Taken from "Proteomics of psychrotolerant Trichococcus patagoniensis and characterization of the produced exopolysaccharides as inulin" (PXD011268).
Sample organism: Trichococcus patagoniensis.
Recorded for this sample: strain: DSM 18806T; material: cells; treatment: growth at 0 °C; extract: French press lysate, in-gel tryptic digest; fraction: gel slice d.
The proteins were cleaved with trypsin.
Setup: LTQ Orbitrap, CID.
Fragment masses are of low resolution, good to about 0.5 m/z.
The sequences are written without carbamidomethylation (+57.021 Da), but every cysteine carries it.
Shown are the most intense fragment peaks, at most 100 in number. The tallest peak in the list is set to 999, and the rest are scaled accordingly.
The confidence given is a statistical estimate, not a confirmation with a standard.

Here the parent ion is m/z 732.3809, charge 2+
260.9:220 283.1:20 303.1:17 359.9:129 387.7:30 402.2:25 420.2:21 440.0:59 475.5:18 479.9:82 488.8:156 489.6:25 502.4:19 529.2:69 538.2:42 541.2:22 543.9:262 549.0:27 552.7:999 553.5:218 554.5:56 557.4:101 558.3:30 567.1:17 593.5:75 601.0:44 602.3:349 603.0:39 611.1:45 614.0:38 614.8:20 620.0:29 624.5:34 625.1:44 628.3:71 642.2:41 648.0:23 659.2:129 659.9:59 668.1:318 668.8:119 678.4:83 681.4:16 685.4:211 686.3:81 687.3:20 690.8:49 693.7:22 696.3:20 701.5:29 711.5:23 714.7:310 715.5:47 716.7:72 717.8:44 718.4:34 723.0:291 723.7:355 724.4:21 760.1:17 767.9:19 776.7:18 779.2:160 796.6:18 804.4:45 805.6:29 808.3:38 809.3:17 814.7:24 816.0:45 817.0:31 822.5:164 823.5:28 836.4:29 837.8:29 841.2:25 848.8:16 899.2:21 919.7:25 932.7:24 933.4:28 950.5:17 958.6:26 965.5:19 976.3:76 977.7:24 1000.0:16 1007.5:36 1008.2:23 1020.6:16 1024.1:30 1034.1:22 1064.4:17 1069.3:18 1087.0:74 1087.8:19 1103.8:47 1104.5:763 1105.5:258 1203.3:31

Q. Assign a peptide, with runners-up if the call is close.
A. PYVPGQHGPNNRK
Conf.: 0.99

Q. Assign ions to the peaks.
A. b2 (260.9); y2 (303.1); b3 (359.9); y10++ (552.7); y11++ (602.3); b6-NH3 (625.1); y5 (628.3); b6 (642.2); b12++ (659.2); y6 (685.4); y6 isotope (686.3); prec-H2O++ (723.7); b7 (779.2); y7 (822.5); y7 isotope (823.5); b8 (836.4); y9 (1007.5); y10 (1104.5); y10 isotope (1105.5)